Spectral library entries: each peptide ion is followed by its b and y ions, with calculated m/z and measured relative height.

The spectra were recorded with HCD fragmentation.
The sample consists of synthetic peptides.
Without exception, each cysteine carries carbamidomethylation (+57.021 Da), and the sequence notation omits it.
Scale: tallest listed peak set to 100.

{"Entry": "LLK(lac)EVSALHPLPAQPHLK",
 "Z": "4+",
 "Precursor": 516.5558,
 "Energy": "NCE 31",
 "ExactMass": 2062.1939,
 "mzs": [147.113, 227.175, 247.658, 260.197, 379.889, 395.732, 397.256, 407.239, 425.255, 427.292, 481.285, 494.309, 500.801, 532.311, 556.322, 556.334, 569.330, 580.837, 613.016, 622.367, 637.379, 655.403, 693.404, 704.907, 785.454, 790.457, 903.541, 1000.594, 1137.653],
 "intensities": [30.5, 32.5, 14.4, 7.8, 3.3, 32.2, 15.1, 11.2, 20.4, 21.1, 0.6, 100.0, 5.0, 13.8, 10.4, 10.4, 6.9, 4.6, 21.7, 9.3, 28.8, 1.8, 3.0, 5.8, 1.4, 19.4, 3.6, 8.2, 0.7],
 "annotation": ["y1+", "b2+", "y4++", "y2+", "y10+++", "y7++", "y3+", "b7++", "b11+++", "b3+", "b13+++", "y4+", "y9++", "b9++", "b15+++", "b4+", "y10++", "b10++", "y16+++", "y5+", "b11++", "b5+", "y6+", "y13++", "b14++", "y7+", "y8+", "y9+", "y10+"]}

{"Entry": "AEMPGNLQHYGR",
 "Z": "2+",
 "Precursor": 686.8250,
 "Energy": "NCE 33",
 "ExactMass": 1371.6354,
 "mzs": [175.119, 201.087, 232.140, 395.204, 472.738, 521.265, 532.263, 586.785, 660.321, 773.405, 887.448, 944.470, 1041.522, 1172.563],
 "intensities": [27.9, 51.3, 9.1, 16.0, 11.3, 95.1, 23.2, 16.1, 17.3, 11.0, 9.0, 25.6, 100.0, 9.9],
 "annotation": ["y1+", "b2+", "y2+", "y3+", "y8++", "y9++", "y4+", "y10++", "y5+", "y6+", "y7+", "y8+", "y9+", "y10+"]}

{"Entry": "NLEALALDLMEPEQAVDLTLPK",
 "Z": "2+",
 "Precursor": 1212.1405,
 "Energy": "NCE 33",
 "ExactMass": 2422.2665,
 "mzs": [147.113, 228.134, 244.166, 357.177, 357.250, 428.214, 458.297, 541.298, 571.381, 612.335, 686.408, 785.477, 840.446, 1210.668, 1339.710, 1470.751, 1583.835, 1698.862, 1811.946],
 "intensities": [30.6, 97.6, 71.5, 53.5, 9.6, 100.0, 19.6, 44.9, 33.7, 55.5, 27.7, 12.0, 25.9, 68.9, 24.0, 30.0, 17.2, 11.6, 10.3],
 "annotation": ["y1+", "b2+", "y2+", "b3+", "y3+", "b4+", "y4+", "b5+", "y5+", "b6+", "y6+", "y7+", "b8+", "y11+", "y12+", "y13+", "y14+", "y15+", "y16+"]}

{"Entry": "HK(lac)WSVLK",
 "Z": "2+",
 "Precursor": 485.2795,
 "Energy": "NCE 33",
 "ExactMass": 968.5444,
 "mzs": [147.113, 260.197, 306.150, 338.182, 359.265, 446.297, 524.262, 611.294, 632.377, 710.362, 823.446, 832.493],
 "intensities": [81.2, 47.2, 6.5, 100.0, 8.2, 10.4, 25.9, 37.0, 31.2, 38.5, 13.8, 30.4],
 "annotation": ["y1+", "y2+", "b4++", "b2+", "y3+", "y4+", "b3+", "b4+", "y5+", "b5+", "b6+", "y6+"]}

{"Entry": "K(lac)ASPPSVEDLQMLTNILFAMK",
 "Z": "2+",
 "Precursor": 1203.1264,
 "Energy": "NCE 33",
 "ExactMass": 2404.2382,
 "mzs": [147.113, 272.160, 349.190, 359.193, 456.245, 553.298, 640.330, 655.354, 739.398, 769.409, 883.465, 926.981, 1064.553],
 "intensities": [100.0, 68.6, 24.7, 35.1, 9.8, 22.5, 43.5, 9.0, 52.1, 13.4, 14.0, 12.5, 97.3],
 "annotation": ["y1+", "b2+", "y3+", "b3+", "b4+", "b5+", "b6+", "y11++", "b7+", "y13++", "y15++", "y16++", "b19++"]}

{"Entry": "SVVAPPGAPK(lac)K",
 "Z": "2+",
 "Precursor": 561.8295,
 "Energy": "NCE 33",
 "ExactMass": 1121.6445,
 "mzs": [147.113, 187.108, 286.176, 335.200, 347.229, 357.213, 383.727, 419.245, 444.282, 454.266, 515.319, 572.340, 669.393, 679.377, 766.446, 837.483, 936.551],
 "intensities": [3.9, 45.0, 44.4, 14.3, 1.5, 6.3, 66.8, 1.3, 26.2, 0.8, 1.9, 6.2, 34.5, 1.6, 100.0, 17.6, 7.1],
 "annotation": ["y1+", "b2+", "b3+", "y6++", "y2+", "b4+", "y7++", "y8++", "y3+", "b5+", "y4+", "y5+", "y6+", "b8+", "y7+", "y8+", "y9+"]}

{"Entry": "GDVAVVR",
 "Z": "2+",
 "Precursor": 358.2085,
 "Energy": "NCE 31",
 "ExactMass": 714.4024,
 "mzs": [173.056, 175.119, 222.650, 272.124, 272.184, 274.187, 343.161, 373.256, 442.230, 444.293, 541.298, 543.361],
 "intensities": [11.2, 23.4, 0.3, 11.4, 3.1, 21.3, 4.1, 50.2, 2.1, 100.0, 1.0, 25.4],
 "annotation": ["b2+", "y1+", "y4++", "b3+", "y5++", "y2+", "b4+", "y3+", "b5+", "y4+", "b6+", "y5+"]}

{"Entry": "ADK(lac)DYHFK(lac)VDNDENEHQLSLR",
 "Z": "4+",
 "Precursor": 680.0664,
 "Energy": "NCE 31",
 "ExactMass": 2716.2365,
 "mzs": [175.119, 187.071, 268.117, 288.203, 308.692, 375.235, 377.222, 387.187, 401.672, 414.202, 441.743, 475.206, 488.319, 490.559, 493.225, 498.765, 502.214, 523.581, 563.286, 575.264, 590.287, 616.378, 620.799, 624.798, 639.310, 665.278, 677.821, 682.312, 684.996, 701.296, 735.334, 739.350, 753.437, 777.693, 781.677, 784.869, 796.847, 802.337, 844.398, 861.368, 882.479, 882.740, 884.927, 918.390, 949.405, 958.461, 982.911, 996.522, 1026.990, 1125.565, 1149.521, 1166.035, 1172.012, 1240.592, 1248.589, 1354.635, 1363.616, 1469.661, 1477.659, 1568.730, 1768.846],
 "intensities": [56.8, 100.0, 1.9, 12.9, 0.3, 59.0, 59.6, 41.6, 8.9, 0.1, 13.6, 1.5, 65.4, 0.6, 0.8, 26.4, 17.0, 1.8, 35.4, 7.2, 5.8, 97.4, 24.2, 3.2, 10.3, 8.3, 52.4, 3.1, 42.9, 0.8, 89.6, 47.6, 64.1, 66.7, 4.8, 59.0, 1.4, 13.3, 91.2, 2.6, 21.4, 69.6, 43.6, 1.0, 17.2, 40.4, 0.5, 19.3, 10.3, 11.3, 8.4, 5.9, 1.3, 2.8, 3.3, 6.0, 1.2, 9.4, 0.4, 2.7, 0.3],
 "annotation": ["y1+", "b2+", "b6+++", "y2+", "y5++", "y3+", "y6++", "b3+", "b6++", "y10+++", "y7++", "b7++", "y4+", "y12+++", "b11+++", "y8++", "b4+", "y13+++", "y9++", "b8++", "y14+++", "y5+", "y10++", "b9++", "y15+++", "b5+", "y11++", "b10++", "y16+++", "b16+++", "y12++", "y17+++", "y6+", "y18+++", "b18+++", "y13++", "b12++", "b6+", "y19+++", "b13++", "y7+", "y20+++", "y14++", "b14++", "b7+", "y15++", "b15++", "y8+", "y16++", "y9+", "b8+", "y18++", "b18++", "y10+", "b9+", "y11+", "b10+", "y12+", "b11+", "y13+", "y14+"]}

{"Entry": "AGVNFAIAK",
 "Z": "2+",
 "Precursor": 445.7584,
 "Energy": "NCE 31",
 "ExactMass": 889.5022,
 "mzs": [129.066, 147.113, 218.150, 228.134, 275.173, 331.234, 332.195, 342.177, 381.729, 402.271, 549.340, 663.382, 673.367, 762.451, 819.472],
 "intensities": [4.6, 6.0, 5.2, 4.4, 100.0, 2.1, 0.7, 0.1, 1.0, 3.4, 3.3, 14.5, 1.0, 2.1, 2.7],
 "annotation": ["b2+", "y1+", "y2+", "b3+", "y5++", "y3+", "y6++", "b4+", "y7++", "y4+", "y5+", "y6+", "b7+", "y7+", "y8+"]}

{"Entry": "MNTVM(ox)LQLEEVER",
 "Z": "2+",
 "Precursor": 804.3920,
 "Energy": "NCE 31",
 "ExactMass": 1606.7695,
 "mzs": [175.119, 246.091, 304.162, 347.138, 403.230, 508.275, 532.273, 593.242, 631.326, 661.315, 706.326, 774.399, 902.458, 947.469, 1015.542, 1162.577, 1205.554, 1261.646, 1362.693, 1433.665, 1476.736],
 "intensities": [65.9, 48.9, 15.6, 49.3, 42.5, 0.9, 36.9, 4.1, 18.6, 52.4, 6.8, 60.2, 51.4, 2.7, 68.4, 100.0, 0.9, 9.5, 17.4, 0.9, 3.0],
 "annotation": ["y1+", "b2+", "y2+", "b3+", "y3+", "y8++", "y4+", "b5+", "y10++", "y5+", "b6+", "y6+", "y7+", "b8+", "y8+", "y9+", "b10+", "y10+", "y11+", "b12+", "y12+"]}

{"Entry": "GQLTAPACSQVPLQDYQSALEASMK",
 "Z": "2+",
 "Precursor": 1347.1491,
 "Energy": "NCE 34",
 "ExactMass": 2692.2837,
 "mzs": [147.113, 186.087, 299.171, 365.185, 436.222, 471.256, 565.265, 678.349, 749.386, 836.418, 964.477, 1127.540, 1242.567, 1580.762],
 "intensities": [14.8, 51.5, 14.2, 23.5, 37.2, 13.4, 11.6, 24.6, 15.2, 27.0, 20.7, 21.0, 18.4, 100.0],
 "annotation": ["y1+", "b2+", "b3+", "y3+", "y4+", "b5+", "y5+", "y6+", "y7+", "y8+", "y9+", "y10+", "y11+", "y14+"]}